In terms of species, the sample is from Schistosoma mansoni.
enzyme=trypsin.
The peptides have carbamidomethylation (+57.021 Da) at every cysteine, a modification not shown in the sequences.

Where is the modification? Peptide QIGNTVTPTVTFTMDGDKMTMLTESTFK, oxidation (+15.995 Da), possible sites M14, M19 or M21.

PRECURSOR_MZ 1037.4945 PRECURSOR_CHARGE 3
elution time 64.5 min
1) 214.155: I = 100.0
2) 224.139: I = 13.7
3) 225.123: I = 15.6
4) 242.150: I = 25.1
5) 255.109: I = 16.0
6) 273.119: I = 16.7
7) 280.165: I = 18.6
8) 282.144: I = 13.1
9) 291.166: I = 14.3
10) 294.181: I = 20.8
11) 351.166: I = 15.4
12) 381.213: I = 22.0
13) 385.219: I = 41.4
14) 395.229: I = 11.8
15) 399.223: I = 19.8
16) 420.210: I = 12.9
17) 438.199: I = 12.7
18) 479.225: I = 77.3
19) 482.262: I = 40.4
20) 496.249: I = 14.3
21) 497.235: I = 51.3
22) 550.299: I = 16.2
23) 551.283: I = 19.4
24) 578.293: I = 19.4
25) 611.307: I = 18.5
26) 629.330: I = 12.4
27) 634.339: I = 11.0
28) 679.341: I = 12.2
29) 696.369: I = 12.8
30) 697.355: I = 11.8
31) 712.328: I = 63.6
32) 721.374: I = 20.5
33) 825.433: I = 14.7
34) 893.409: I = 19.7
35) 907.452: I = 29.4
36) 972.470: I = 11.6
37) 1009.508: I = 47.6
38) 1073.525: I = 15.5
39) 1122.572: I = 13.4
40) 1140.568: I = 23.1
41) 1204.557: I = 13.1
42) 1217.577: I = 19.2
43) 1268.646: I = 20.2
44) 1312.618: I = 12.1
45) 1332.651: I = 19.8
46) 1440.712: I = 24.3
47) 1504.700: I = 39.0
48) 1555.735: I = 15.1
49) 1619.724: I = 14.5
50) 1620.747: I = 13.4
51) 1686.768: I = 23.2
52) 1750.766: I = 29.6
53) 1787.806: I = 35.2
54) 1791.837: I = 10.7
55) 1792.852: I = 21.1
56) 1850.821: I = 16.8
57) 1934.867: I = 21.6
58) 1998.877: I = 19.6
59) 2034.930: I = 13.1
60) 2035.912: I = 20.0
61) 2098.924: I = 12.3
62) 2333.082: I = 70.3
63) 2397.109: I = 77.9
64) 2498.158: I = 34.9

The ion evidence from y8 at 972.470 and y9 at 1073.525 matches a modified M21 and not a modification on M19. Localization to M21 is in line with y9 at 1073.525, y11 at 1332.651 and y13 at 1504.700; localization to M14 is not. The position is M21, as in QIGNTVTPTVTFTMDGDKMTM[Oxidation]LTESTFK.

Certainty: very strong
Assignments:
294.181	y2
395.229	y3
482.262	y4
611.307	y5
825.433	y7
972.470	y8
1073.525	y9
1204.557	y10
1332.651	y11
1504.700	y13
1619.724	y14
1750.766	y15
1998.877	y17
2397.109	y21
2498.158	y22
242.150	b2
1268.646	y11-CH4SO
1440.712	y13-CH4SO
1686.768	y15-CH4SO
1787.806	y16-CH4SO
224.139	b2-H2O
225.123	b2-NH3
282.144	b3-NH3
496.249	b5-H2O
497.235	b5-NH3
696.369	b7-H2O
697.355	b7-NH3
214.155	a2
1555.735	parent++
255.109	GNT-H2O internal
273.119	GNT internal
399.223	TVTP internal
Probable second peptide in the scan: RIDPDDPTVILQCHMPPNEAQTASFNYQWSTIESGK (4+, m/z 1037.24): y3 291.166, b3 385.219, y4 420.210, y6 634.339, b6 712.328, y7 721.374, y8 907.452, b10 1122.572, y11 1312.618